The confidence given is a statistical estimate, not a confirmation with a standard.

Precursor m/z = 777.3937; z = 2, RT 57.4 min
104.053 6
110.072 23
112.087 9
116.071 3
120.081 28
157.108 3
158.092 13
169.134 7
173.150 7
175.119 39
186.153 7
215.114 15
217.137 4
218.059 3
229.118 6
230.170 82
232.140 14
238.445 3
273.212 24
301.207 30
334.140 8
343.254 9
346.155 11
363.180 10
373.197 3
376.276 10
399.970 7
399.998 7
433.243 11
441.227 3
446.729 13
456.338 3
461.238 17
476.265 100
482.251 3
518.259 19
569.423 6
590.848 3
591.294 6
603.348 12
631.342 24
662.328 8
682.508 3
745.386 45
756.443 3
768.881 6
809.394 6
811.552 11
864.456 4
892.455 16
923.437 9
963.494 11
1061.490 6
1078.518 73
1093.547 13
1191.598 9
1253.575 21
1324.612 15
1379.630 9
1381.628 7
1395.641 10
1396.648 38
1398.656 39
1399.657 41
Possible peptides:
#1 [TMT6plex]-AC[Carbamidomethyl]GLNFADLMGR (confidence 0.99)
Modified residues: a TMT 6/10/11-plex tag on the N-terminus and carbamidomethylation on C2; Chemical formula: C63[13C]4H109N18[15N]O19S2; Calculated monoisotopic mass: 1552.7693 Da; Mass error: +2.3 ppm; Intensity explained: 71%; Bond coverage: 11 of 11; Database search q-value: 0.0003; From protein: Synaptic vesicle membrane protein VAT-1 homolog (Vat1, Q3MIE4); Organism: Rattus norvegicus; Residues the ladder does not order: none
Marked peaks:
mz,ion
104.053,imm. M
112.087,imm. R-NH3
120.081,imm. F
157.108,y1-H2O
158.092,y1-NH3
175.119,y1
215.114,y2-NH3
218.059,internal C[Carbamidomethyl]G
229.118,internal DL
230.170,whole tag
232.140,y2
273.212,a1
301.207,b1
334.140,internal FAD
346.155,y3-NH3
363.180,y3
433.243,a2
461.238,b2
476.265,y4
518.259,b3
591.294,y5
603.348,a4
631.342,b4
662.328,y6
745.386,b5
768.881,precursor-NH3^2
809.394,y7
864.456,a6
892.455,b6
923.437,y8
963.494,b7
1061.490,b8-NH3
1078.518,b8
1093.547,y10
1191.598,b9
1253.575,y11

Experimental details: The sample was prepared from Rattus norvegicus. Protein cleavage by trypsin. The mass spectrometer used was Q Exactive, with HCD as the fragmentation method.